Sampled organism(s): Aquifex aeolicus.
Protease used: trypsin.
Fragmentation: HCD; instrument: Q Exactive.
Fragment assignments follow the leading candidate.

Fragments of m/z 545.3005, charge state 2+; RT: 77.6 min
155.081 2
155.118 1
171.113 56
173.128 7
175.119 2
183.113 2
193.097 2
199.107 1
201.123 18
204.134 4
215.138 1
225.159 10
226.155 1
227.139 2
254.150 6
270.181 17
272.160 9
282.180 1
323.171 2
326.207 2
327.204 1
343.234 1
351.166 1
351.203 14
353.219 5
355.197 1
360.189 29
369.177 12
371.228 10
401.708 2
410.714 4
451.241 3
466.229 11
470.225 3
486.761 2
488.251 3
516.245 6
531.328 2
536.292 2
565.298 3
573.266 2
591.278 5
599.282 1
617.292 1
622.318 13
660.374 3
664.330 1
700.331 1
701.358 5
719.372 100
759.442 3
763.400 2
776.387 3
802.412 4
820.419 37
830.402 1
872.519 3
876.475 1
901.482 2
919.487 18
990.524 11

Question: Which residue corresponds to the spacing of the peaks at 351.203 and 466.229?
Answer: It works out to 115.026, which fits aspartate (D) (residue mass 115.027).

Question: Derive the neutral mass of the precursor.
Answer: Evaluating 2 × (m/z − 1.00728) gives 1088.586 Da.

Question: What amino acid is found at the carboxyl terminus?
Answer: Lysine (K)

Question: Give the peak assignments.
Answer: y2 (204.134), y3 (351.203), y4 (466.229), y5 (565.298), y6 (622.318), y7 (719.372), y7(2+) (360.189), y8 (820.419), y8(2+) (410.714), y9 (919.487), y10 (990.524), b2 (171.113), b3 (270.181), b4 (371.228), y7-18 (701.358), y8-18 (802.412), y8-18(2+) (401.708), y9-18 (901.482), y9-18(2+) (451.241), y10-18(2+) (486.761), b4-18 (353.219), a4 (343.234), p-18(2+) (536.292), int PG (155.081), int VT-28 (173.128), int VT-18 (183.113), int TP (199.107), int VT (201.123), int PGV (254.150), int AVT (272.160), int VTPG (355.197), int PGVD (369.177), int PGVDF (516.245), int PGVDFG (573.266)

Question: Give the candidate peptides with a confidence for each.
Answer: VAVTPGVDFGK, 99%

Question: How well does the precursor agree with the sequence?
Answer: From the calculated m/z, 545.3006, an error of -0.1 ppm follows.

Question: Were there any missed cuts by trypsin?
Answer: There are none.